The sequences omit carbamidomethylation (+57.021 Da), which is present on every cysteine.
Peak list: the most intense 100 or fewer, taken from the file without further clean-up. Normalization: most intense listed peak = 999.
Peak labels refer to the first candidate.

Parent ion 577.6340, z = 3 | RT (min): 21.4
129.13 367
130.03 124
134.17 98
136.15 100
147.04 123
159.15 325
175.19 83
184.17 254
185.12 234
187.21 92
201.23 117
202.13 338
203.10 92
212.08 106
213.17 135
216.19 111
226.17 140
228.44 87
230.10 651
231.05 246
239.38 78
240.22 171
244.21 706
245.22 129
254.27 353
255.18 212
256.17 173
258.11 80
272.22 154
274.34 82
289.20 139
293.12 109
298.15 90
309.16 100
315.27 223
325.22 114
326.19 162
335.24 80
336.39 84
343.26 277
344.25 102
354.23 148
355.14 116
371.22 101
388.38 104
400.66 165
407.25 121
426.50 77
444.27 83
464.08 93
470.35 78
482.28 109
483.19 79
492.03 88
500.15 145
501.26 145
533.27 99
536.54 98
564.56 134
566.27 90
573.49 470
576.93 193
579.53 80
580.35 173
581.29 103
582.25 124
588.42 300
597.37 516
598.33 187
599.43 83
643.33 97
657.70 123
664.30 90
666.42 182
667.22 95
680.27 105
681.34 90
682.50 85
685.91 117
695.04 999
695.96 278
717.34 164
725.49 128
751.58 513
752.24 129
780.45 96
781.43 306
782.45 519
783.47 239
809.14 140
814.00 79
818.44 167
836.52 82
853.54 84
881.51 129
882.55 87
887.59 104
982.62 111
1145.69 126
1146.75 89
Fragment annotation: y1 +K (147.04), y2 +P (244.21), y3 +A (315.27), y6 +PGK (597.37), y7 +K (725.49), y8 +Q (853.54), y9 +Q[Deamidated] (982.62), y9(2+) (492.03), y10 +Y (1145.69), y10(2+) (573.49), y11(2+) +W (666.42), y12(2+) +G (695.04), y13(2+) +L (751.58), y14(2+) +D (809.14), b2 +ND (230.10), b3 +L (343.26), y1-H2O (129.13), y2-H2O (226.17), y6-NH3 (580.35), b2-H2O (212.08), b3-H2O (325.22), b3-NH3 (326.19), a2 (202.13), imm Y (136.15), imm W (159.15), y6 isotope (598.33), y10 isotope (1146.75)
Interpretation: NDLGWYQ[Deamidated]QKPGKAPK, 0.90; alternatively NDLGWYQQ[Deamidated]KPGKAPK, 0.05
Elemental formula: C79H119N21O23
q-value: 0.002
Precursor neutral mass: 1729.880 Da

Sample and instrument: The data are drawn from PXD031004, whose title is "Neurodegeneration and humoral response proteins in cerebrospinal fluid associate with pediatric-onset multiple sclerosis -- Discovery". Taxon: Homo sapiens. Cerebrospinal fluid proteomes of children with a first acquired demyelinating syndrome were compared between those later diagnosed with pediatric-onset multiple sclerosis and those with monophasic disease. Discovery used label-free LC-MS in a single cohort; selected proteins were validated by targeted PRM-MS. Experimental condition: material: cerebrospinal fluid; time: first demyelinating attack. The proteins had been digested by trypsin. Run on Orbitrap Fusion. Fragment masses are of low resolution, good to about 0.5 m/z.